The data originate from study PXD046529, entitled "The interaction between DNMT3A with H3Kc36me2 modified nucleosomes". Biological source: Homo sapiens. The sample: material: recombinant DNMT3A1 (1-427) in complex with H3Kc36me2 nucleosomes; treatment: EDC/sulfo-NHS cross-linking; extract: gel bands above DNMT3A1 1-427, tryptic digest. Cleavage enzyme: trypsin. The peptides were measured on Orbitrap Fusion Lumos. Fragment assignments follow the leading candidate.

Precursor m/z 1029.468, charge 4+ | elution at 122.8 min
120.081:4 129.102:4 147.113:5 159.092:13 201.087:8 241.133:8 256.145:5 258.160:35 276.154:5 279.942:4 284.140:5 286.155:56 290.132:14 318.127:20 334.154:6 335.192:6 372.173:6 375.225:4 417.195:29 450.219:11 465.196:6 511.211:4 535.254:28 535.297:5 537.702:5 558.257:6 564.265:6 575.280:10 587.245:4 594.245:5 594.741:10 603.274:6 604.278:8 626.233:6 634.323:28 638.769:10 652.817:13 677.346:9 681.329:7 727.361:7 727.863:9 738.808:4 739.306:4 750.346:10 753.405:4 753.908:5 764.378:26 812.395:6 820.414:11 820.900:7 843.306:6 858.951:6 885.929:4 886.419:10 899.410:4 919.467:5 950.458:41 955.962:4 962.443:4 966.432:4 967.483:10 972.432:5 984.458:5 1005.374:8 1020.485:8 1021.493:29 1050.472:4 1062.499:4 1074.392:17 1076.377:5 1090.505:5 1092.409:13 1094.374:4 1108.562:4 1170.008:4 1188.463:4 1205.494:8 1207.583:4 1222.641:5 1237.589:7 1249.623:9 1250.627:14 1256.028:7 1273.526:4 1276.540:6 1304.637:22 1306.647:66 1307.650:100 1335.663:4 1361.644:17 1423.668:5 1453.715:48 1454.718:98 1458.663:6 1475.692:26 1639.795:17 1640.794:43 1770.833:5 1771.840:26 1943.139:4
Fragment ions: y1 at 147.11; y3 at 335.19; y4 at 450.22; y6 at 677.35; y7 at 764.38; y8 at 950.46; y9 at 1021.49; y10 at 1207.58; y11 at 1304.64; y11^2 at 652.82; y12 at 1361.64; y12^2 at 681.33; y13 at 1475.69; b4 at 511.21; b5 at 626.23; b8 at 1005.37; b9 at 1092.41; b10 at 1205.49; b11 at 1276.54; b11^2 at 638.77; b13^2 at 738.81; y1-H2O at 129.10; y3-H2O^2 at 159.09; y13-NH3 at 1458.66; b9-H2O at 1074.39; b9-H2O^2 at 537.70; b10-NH3 at 1188.46; b10-H2O^2 at 594.25; b10-NH3^2 at 594.74; internal IDTS at 417.20; imm F at 120.08; b13^2 isotope at 739.31
Best candidate: (cam)-HMNADTDYSIAEAAFNKGETAMTINGPWAWSNIDTSK - 45%; or H(cam)MNADTDYSIAEAAFNKGETAMTINGPWAWSNIDTSK - 15%; or HM(cam)NADTDYSIAEAAFNKGETAMTINGPWAWSNIDTSK - 10%
Too few site-determining ions to place the modification firmly.